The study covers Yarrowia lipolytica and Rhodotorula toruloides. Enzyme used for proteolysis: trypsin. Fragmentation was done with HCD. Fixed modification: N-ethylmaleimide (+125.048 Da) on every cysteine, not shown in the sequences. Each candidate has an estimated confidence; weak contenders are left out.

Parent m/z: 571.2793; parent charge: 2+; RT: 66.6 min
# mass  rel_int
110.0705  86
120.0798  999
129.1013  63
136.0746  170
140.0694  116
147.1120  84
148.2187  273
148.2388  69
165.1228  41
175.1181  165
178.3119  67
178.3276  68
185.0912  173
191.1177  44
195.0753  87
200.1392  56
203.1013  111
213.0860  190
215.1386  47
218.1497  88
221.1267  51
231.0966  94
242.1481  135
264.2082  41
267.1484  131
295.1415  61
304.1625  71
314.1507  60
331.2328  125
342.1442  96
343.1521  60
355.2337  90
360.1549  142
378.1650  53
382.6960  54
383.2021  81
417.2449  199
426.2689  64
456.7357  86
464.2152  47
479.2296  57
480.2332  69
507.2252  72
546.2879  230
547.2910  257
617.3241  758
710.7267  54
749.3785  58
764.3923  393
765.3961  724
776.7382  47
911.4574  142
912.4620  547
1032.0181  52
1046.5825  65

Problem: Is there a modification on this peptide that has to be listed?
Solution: None to report.

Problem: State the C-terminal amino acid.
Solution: Residue: arginine (R).

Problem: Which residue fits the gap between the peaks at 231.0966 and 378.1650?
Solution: A residue mass of 147.0684, that of phenylalanine (F), matches the observed gap of 147.0684.

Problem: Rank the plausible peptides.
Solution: ETFFAELER (high, 99%)

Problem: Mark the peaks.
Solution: {"immonium F": 120.0798, "y5": 617.3241, "y6": 764.3923, "y4": 546.2879, "y3": 417.2449, "b2-H2O": 213.0860, "y1": 175.1181, "b3-H2O": 360.1549, "y7": 911.4574, "FF-CO internal": 267.1484, "a2": 203.1013, "b2": 231.0966, "b4-H2O": 507.2252, "y2": 304.1625, "FF internal": 295.1415, "y6++": 382.6960, "b3": 378.1650}

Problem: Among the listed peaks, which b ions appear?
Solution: b2 and b3.

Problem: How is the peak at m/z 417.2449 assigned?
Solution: The peak at m/z 417.2449 comes from y3, that is, the last 3 residues (LER), charge 1+.

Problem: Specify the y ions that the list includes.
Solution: y1, y2, y3, y4, y5, y6 and y7.

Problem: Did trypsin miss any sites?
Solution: It has none.